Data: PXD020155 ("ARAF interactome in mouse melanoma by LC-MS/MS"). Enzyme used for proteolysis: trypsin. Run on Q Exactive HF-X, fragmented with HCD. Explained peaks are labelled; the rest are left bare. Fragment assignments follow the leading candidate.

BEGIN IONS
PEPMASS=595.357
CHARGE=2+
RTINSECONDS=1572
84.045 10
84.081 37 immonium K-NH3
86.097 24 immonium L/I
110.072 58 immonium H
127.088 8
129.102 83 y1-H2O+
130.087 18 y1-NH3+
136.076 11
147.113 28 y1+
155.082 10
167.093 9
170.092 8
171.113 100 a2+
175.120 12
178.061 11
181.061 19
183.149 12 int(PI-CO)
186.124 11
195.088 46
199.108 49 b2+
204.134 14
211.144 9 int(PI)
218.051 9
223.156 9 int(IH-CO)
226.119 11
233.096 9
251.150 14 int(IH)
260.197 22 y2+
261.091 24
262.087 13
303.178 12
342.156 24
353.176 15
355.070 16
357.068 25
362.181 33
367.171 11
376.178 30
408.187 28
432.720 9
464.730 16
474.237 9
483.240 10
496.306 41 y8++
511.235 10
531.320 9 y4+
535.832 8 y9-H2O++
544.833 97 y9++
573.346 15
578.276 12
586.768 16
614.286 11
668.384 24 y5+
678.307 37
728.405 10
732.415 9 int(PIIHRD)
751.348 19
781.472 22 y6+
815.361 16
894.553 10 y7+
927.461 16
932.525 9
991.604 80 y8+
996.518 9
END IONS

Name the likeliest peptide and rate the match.
TPPIIHRDLK (secure)

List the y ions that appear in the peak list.
y1, y2, y4, y5, y6, y7, y8 and y9.